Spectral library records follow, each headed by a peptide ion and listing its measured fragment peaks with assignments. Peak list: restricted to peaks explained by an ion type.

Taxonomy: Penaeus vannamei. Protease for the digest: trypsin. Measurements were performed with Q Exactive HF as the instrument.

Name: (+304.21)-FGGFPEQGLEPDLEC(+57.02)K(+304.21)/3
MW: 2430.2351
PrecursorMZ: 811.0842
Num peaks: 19
101.0712 95 imm Q
102.0555 162 imm E
326.1718 144 int. PDL
355.1612 260 int. PEQ
412.1822 165 int. PEQG
451.3169 628 y1+
452.2749 256 b1+
455.2136 105 int. LEPD
533.2809 326 y6++
566.3235 263 b3+
611.3483 413 y2+
685.3979 283 a4+
713.3907 999 b4+
740.3920 227 y3+
853.4789 224 y4+
939.4922 250 b6+
1065.5558 688 y6+
1124.5632 391 b8+
1366.6917 158 b10+
Est. probability: 99%

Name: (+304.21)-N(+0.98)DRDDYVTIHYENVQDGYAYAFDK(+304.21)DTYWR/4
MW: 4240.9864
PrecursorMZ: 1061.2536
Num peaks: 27
110.0713 999 imm H
136.0754 723 imm Y
175.1189 511 y1+
301.1280 179 int. HY
420.2333 824 b1+
461.2101 321 b5++
586.8173 551 y6++
625.3107 611 y4+
633.7954 324 b8-H2O++
642.8007 482 b8++
690.3429 319 b9-H2O++
699.3473 349 b9++
767.8741 612 b10++
849.4062 203 b11++
913.9274 239 b12++
921.4129 180 b5+
970.9458 295 b13++
980.4812 467 y13++
1020.4825 268 b14++
1037.9810 225 y14++
1056.9974 273 prec-NH3++++
1057.2476 354 prec-NH3++++ isotope
1093.4987 171 y15-NH3++
1142.0239 211 b16++
1273.0773 183 y18++
1354.6201 200 y19++
1397.6823 348 b9+
Est. probability: 98%

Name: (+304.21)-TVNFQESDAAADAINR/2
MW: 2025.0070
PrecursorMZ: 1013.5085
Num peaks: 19
112.0873 105 imm R-NH3
158.0926 140 y1-NH3+
175.1191 916 y1+
272.1346 169 y2-NH3+
329.1447 99 int. DAAA
406.2529 370 b1+
473.2827 999 y4+
487.3102 121 b2-H2O+
505.3215 207 b2+
619.3693 383 b3+
713.3610 95 y7-NH3+
730.3864 157 y7+
766.4392 91 b4+
801.4188 470 y8+
1003.4813 195 y10+
1005.0041 116 prec-NH3++
1243.5476 97 y12-NH3+
1521.6829 141 y14+
1522.6897 156 y14+ isotope
Est. probability: 99%

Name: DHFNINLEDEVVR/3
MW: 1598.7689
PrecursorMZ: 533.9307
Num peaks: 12
102.0550 300 imm E
110.0712 999 imm H
175.1187 818 y1+
371.1699 175 b6++
373.2547 201 y3+
400.1569 232 b3+
502.2968 314 y4+
514.2015 591 b4+
617.3173 621 y5+
627.2860 297 b5+
741.3264 194 b6+
746.3658 239 y6+
Est. probability: 99%

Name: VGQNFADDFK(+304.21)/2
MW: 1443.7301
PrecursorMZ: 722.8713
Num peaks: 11
101.0712 445 imm Q
139.0863 198 b2-H2O+
157.0970 313 b2+
285.1548 250 b3+
382.1710 204 b4-NH3+
451.3148 999 y1+
598.3851 642 y2+
713.4144 345 y3+
828.4413 461 y4+
899.4764 562 y5+
1046.5416 185 y6+
Est. probability: 99%

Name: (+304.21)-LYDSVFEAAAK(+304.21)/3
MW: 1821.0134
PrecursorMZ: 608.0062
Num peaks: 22
102.0550 227 imm E
136.0754 196 imm Y
143.0807 78 int. AA
169.0969 121 int. SV-H2O
187.1068 56 int. SV
249.1227 120 int. FE-CO
277.1176 501 int. FE
348.1549 70 int. FEA
418.2903 448 b1+
451.3116 999 y1+
522.3483 649 y2+
581.3583 120 b2+
593.3855 325 y3+
664.4227 272 y4+
696.3787 247 b3+
765.4000 289 b4-H2O+
783.4126 411 b4+
793.4648 104 y5+
864.4679 205 b5-H2O+
882.4796 675 b5+
1029.5510 199 b6+
1158.5953 91 b7+
Est. probability: 99%